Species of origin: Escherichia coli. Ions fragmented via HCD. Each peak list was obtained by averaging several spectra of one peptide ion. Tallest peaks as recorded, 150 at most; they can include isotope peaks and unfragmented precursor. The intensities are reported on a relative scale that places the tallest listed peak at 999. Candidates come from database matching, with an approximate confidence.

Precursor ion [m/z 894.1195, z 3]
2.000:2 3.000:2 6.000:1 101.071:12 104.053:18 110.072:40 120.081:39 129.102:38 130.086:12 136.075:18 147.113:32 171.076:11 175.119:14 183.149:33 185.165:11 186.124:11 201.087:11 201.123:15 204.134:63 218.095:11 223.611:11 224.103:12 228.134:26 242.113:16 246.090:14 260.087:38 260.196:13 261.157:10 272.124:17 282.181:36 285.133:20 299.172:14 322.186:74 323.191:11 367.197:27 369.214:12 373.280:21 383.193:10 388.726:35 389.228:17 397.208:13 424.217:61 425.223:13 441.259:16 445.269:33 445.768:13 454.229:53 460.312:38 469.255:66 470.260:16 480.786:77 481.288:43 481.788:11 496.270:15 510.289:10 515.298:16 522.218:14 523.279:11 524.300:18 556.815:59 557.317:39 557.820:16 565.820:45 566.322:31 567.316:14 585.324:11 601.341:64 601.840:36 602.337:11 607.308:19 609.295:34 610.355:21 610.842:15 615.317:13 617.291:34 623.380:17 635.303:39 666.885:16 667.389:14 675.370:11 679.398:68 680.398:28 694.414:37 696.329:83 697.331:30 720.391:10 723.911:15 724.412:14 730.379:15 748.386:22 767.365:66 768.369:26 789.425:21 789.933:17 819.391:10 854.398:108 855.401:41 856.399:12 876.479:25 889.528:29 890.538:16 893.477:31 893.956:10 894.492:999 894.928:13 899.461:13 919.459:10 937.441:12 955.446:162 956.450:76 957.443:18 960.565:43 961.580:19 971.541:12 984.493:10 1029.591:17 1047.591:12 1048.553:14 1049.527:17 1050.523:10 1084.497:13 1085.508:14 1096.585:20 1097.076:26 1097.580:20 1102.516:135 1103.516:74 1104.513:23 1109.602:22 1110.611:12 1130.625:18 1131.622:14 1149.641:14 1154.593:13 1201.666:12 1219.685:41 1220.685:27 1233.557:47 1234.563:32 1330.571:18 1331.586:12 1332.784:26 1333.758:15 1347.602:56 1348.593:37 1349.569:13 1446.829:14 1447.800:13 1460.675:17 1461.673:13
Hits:
  ALHFPLPLASTALN[Deamidated]MFTSASNAGYGK | 99%
Modified residues: deamidation on N14; Theoretical neutral mass: 2679.3367 Da; Intensity explained: 51%; Backbone bonds with an ion: 20 of 25; Species: Escherichia coli; Order not shown by the fragments: A1-H3, P5-L6, T11-A12, N21-A22
Peak assignments: [(104.053, "Imm-M"), (110.072, "Imm-H"), (120.081, "Imm-F"), (129.102, "y1-H2O"), (130.086, "y1-NH3"), (136.075, "Imm-Y"), (147.113, "y1"), (186.124, "y2-H2O"), (204.134, "y2"), (282.181, "internal-PLA"), (285.133, "internal-HF"), (322.186, "b3"), (323.191, "b3 M+1"), (367.197, "y3"), (369.214, "internal-PLAS"), (388.726, "b7(2+)"), (389.228, "b7(2+) M+1"), (424.217, "y4"), (425.223, "y4 M+1"), (441.259, "a4"), (445.269, "b8(2+)"), (445.768, "b8(2+) M+1"), (469.255, "b4"), (470.260, "internal-PLAST"), (480.786, "b9(2+)"), (481.288, "b9(2+) M+1"), (481.788, "b9(2+) M+2"), (515.298, "b10-H2O(2+)"), (524.300, "b10(2+)"), (565.820, "b11-H2O(2+)"), (566.322, "b11-H2O(2+) M+1"), (601.341, "b12-H2O(2+)"), (601.840, "b12-H2O(2+) M+1"), (602.337, "b12-H2O(2+) M+2"), (609.295, "y6"), (666.885, "b13(2+)"), (667.389, "b13(2+) M+1"), (679.398, "b6"), (680.398, "b6 M+1"), (696.329, "y7"), (697.331, "y7 M+1"), (767.365, "y8"), (768.369, "y8 M+1"), (854.398, "y9"), (855.401, "y9 M+1"), (856.399, "y9 M+2"), (889.528, "b8"), (890.538, "b8 M+1"), (937.441, "y10-H2O"), (955.446, "y10"), (956.450, "y10 M+1"), (957.443, "y10 M+2"), (960.565, "b9"), (961.580, "b9 M+1"), (984.493, "b19-NH3(2+)"), (1029.591, "b10-H2O"), (1047.591, "b10"), (1084.497, "y11-H2O"), (1085.508, "y11-H2O M+1"), (1102.516, "y11"), (1103.516, "y11 M+1"), (1104.513, "y11 M+2"), (1130.625, "b11-H2O"), (1131.622, "b11-H2O M+1"), (1201.666, "b12-H2O"), (1219.685, "b12"), (1220.685, "b12 M+1"), (1233.557, "y12"), (1234.563, "y12 M+1"), (1330.571, "y13-H2O"), (1331.586, "y13-H2O M+1"), (1447.800, "b14")]